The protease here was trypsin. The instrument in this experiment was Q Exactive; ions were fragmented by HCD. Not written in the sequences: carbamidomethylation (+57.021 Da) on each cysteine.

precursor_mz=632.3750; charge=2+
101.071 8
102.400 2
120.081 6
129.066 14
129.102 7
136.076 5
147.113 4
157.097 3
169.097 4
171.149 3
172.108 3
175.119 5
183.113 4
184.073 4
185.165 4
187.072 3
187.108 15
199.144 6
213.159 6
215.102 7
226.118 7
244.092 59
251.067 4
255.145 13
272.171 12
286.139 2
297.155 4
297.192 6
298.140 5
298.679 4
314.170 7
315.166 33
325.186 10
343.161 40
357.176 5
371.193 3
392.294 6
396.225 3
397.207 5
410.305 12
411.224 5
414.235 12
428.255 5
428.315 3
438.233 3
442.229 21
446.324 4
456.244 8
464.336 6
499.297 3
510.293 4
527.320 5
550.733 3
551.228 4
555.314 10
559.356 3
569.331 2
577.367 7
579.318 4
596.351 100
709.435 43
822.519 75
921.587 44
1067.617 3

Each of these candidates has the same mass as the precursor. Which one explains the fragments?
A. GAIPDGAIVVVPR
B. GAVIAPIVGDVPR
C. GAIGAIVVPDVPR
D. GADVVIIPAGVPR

Option: D; peptide: GADVVIIPAGVPR.

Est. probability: 99%
Explained peaks: 175.119 is y1; 272.171 is y2; 499.297 is y5; 596.351 is y6; 298.679 is y6++; 709.435 is y7; 822.519 is y8; 921.587 is y9; 129.066 is b2; 244.092 is b3; 343.161 is b4; 442.229 is b5; 555.314 is b6; 255.145 is y2-NH3; 579.318 is y6-NH3; 101.071 is a2; 315.166 is a4; 414.235 is a5; 527.320 is a6; 129.102 is int(GV-CO); 157.097 is int(GV); 169.097 is int(PA); 171.149 is int(VV-CO); 185.165 is int(VI-CO); 187.072 is int(AD); 187.108 is int(DV-CO); 199.144 is int(VV); 213.159 is int(VI); 215.102 is int(DV); 226.118 is int(PAG); 286.139 is int(ADV); 314.170 is int(DVV); 325.186 is int(PAGV)